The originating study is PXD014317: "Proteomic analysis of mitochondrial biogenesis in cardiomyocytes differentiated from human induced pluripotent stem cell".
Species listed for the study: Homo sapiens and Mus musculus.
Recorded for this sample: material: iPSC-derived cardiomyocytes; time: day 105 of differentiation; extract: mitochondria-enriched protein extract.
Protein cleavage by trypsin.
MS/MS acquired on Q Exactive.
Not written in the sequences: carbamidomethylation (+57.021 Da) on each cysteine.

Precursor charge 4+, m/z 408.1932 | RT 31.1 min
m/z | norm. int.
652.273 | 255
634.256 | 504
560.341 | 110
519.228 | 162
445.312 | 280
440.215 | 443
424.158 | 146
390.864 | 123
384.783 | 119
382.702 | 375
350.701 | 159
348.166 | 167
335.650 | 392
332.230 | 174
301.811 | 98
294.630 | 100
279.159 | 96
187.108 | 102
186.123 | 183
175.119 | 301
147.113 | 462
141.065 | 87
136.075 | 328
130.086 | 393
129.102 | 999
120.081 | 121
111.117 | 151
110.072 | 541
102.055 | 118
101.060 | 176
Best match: EVHGNDVDGM(+15.99)DLGKK
Conf.: 99%
Precursor mass error: -1.7 ppm | Organism: Homo sapiens | Stretches of unproven order: E1-D6, G9-M10, G13-K14
Fragment annotation:
| m/z | ion |
|---|---|
| 102.055 | a1 |
| 110.072 | immonium H |
| 129.102 | y1-18 |
| 130.086 | y1-17 |
| 147.113 | y1 |
| 186.123 | internal-GK |
| 332.230 | y3 |
| 348.166 | b3-18 |
| 350.701 | y7-64^2 |
| 382.702 | y7^2 |
| 424.158 | internal-HGND |
| 440.215 | y8^2 |
| 445.312 | y4 |
| 519.228 | b5-18 |
| 560.341 | y5 |
| 634.256 | b6-18 |
| 652.273 | b6 |